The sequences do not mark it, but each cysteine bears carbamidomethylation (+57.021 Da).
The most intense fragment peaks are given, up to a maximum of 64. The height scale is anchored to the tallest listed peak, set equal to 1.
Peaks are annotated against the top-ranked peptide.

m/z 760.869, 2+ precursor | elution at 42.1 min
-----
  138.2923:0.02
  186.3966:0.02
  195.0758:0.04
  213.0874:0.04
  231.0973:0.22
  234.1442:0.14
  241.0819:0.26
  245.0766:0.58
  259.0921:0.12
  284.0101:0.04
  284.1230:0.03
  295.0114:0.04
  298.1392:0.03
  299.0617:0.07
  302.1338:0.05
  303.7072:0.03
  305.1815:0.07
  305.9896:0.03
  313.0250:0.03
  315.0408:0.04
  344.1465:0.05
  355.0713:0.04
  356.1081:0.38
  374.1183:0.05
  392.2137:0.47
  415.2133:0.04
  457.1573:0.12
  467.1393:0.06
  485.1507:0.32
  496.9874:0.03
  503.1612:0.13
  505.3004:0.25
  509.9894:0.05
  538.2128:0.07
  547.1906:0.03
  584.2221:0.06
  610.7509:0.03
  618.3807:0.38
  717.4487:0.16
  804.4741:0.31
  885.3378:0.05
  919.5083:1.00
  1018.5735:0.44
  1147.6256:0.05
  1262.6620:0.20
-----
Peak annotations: 919.5083 (y9) | 245.0766 (int ED) | 392.2137 (y4) | 1018.5735 (y10) | 618.3807 (y6) | 356.1081 (b3-H2O) | 485.1507 (b4-H2O) | 804.4741 (y8) | 241.0819 (b2-H2O) | 505.3004 (y5) | 231.0973 (a2) | 717.4487 (y7) | 234.1442 (y2) | 503.1612 (b4) | 259.0921 (b2) | 305.1815 (y3) | 584.2221 (b5-H2O) | 344.1465 (int DEV) | 302.1338 (int VDS) | 1147.6256 (y11) | 885.3378 (b8-H2O) | 374.1183 (b3) | 284.1230 (int VDS-H2O)
Top candidate: EEDEVDSVLLSASK
Posterior probability: 0.99
Molecular formula: C63H105N15O28
Explained intensity: 84%
Bonds covered: 11 of 13
From protein: Coiled-coil domain-containing protein 110 (CCDC110, Q8TBZ0)
Position in protein: 9-22
Protein's organism: Homo sapiens
Precursor neutral mass: 1519.723 Da

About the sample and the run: Source organism: Homo sapiens. enzyme=trypsin. Fragmentation by HCD.